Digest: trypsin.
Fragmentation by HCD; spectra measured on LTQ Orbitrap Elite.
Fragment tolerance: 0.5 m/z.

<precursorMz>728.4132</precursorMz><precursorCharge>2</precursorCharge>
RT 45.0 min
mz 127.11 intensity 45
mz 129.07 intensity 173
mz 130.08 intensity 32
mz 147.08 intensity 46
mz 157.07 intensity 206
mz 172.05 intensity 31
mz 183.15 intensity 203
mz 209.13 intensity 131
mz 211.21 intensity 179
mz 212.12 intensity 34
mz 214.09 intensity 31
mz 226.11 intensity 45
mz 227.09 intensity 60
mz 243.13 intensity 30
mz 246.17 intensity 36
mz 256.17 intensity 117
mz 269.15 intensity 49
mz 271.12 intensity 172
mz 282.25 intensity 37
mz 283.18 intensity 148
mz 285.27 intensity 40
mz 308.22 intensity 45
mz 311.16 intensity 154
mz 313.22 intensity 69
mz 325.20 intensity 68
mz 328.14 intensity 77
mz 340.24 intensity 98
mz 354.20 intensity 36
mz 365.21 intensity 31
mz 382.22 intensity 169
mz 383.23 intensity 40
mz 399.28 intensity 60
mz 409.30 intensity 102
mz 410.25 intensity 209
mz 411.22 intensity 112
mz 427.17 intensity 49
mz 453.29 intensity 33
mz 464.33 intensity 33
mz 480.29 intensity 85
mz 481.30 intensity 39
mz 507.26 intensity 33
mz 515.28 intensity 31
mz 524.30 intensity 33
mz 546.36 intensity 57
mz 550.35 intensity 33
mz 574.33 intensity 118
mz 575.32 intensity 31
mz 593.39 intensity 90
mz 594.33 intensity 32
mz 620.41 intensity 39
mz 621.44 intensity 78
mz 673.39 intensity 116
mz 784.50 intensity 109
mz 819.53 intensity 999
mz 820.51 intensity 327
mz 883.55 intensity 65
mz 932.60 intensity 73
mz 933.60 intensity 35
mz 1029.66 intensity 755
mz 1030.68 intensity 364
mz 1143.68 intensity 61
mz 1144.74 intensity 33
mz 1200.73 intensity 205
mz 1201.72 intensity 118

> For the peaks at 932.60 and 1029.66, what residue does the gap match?
Delta = 97.06; match: proline (P) (residue mass 97.05).

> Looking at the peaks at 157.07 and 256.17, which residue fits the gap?
The difference is 99.10, which corresponds to valine (V), residue mass 99.07.

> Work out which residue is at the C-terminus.
Residue: lysine (K).

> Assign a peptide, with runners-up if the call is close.
1. GVVGNPIPELAYVK - 0.99

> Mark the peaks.
819.53 (y(7)), 1029.66 (y(9)), 1030.68 (y(9) isotope), 820.51 (y(7) isotope), 410.25 (b(5)-NH3), 157.07 (b(2)), 1200.73 (y(11)), 129.07 (a(2) or y(1)-H2O), 1201.72 (y(11) isotope), 256.17 (b(3)), 409.30 (y(3) or b(5)-H2O), 593.39 (y(5)), 480.29 (y(4)), 932.60 (y(8)), 313.22 (b(4)), 1143.68 (y(10)), 399.28 (a(5)), 427.17 (b(5)), 147.08 (y(1)), 285.27 (a(4)), 620.41 (b(7)-NH3), 246.17 (y(2)), 933.60 (y(8) isotope), 524.30 (b(6)), 1144.74 (y(10) isotope), 507.26 (b(6)-NH3), 594.33 (y(5) isotope)

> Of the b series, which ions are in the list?
b2, b3, b4, b5 and b6.

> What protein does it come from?
Probable septum site-determining protein MinC (minC, B8I6C2, Ruminiclostridium cellulolyticum), residues 203 to 216.